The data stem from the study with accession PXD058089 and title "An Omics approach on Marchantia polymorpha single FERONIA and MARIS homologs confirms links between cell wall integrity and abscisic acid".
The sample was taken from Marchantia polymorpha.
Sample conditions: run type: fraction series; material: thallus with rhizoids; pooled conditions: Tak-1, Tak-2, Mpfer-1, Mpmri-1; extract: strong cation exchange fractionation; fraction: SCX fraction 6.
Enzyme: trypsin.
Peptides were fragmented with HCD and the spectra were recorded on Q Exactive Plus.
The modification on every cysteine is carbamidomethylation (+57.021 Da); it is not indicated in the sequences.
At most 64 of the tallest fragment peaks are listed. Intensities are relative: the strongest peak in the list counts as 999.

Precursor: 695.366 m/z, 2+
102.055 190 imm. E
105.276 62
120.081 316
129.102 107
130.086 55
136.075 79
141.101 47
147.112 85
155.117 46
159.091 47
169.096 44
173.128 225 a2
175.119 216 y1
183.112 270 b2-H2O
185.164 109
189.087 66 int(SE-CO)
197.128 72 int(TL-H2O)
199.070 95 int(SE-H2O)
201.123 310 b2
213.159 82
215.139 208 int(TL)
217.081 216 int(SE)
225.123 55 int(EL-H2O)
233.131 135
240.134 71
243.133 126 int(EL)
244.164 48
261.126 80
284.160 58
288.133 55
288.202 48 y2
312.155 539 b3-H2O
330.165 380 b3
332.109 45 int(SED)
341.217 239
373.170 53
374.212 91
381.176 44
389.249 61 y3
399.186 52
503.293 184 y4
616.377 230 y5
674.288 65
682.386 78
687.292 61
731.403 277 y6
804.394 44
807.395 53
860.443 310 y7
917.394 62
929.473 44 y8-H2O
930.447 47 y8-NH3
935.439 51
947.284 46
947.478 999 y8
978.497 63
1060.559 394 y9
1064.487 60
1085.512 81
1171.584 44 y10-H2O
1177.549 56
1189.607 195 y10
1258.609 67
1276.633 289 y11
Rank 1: ISELSEDLNTLR
Estimated confidence: firm, 99%
Mods: none | Formula: C58H100N16O23 | Monoisotopic mass: 1388.7147 Da | Explained intensity: 69% | Bond coverage: 11 of 11 | Observed mass: 1388.717 Da | Stretches of unproven order: none